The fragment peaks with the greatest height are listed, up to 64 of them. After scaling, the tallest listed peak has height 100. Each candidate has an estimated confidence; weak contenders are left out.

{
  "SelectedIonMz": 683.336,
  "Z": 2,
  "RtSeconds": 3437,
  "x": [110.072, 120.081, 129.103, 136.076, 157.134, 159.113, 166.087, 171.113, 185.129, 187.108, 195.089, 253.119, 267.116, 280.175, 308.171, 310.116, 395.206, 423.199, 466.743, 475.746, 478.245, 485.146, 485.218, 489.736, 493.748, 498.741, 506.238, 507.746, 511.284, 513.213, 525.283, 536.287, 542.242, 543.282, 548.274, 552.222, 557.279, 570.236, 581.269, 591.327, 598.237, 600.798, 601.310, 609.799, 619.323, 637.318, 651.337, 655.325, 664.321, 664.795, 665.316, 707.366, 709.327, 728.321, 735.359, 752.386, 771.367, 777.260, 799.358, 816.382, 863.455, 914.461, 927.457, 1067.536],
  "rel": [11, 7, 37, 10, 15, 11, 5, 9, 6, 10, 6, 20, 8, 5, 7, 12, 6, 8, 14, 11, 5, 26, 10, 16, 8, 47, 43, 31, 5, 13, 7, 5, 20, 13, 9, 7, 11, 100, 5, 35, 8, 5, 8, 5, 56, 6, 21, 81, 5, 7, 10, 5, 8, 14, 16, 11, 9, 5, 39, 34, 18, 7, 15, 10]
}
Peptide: RYM(ox)GGFAKSVSF, probability 99%
Modified residues: oxidation on M3
Formula: C62H92N16O17S
Matched intensity: 27%
Backbone bonds with an ion: 6 of 11
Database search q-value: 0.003
Source protein: NADH dehydrogenase [ubiquinone] 1 beta subcomplex subunit 3 (NDUFB3, O43676)
Position in protein: 52-63
Organism: Homo sapiens
Measured neutral mass: 1364.657 Da
Order not fixed by the main ion series: R1-F6
Matched peaks:
y1 +F: 166.087
y2 +S: 253.119
b6: 728.321
b7 +A: 799.358
b8 +K: 927.457
b9++ +S: 507.746
b10++ +V: 557.279
b11++ +S: 600.798
b6-CH4SO: 664.321
b7-CH4SO: 735.359
b8-CH4SO: 863.455
b9-H2O++: 498.741
b10-H2O++: 548.274
a7: 771.367
prec-CH4SO++: 651.337
imm. F: 120.081
imm. Y: 136.076

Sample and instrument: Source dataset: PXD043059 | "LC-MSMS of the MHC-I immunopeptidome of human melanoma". Sample from Homo sapiens. Experimental condition: extract: MHC class I immunoprecipitated peptides. The peptides were measured without protease digestion. Instrument for these spectra: orbitrap.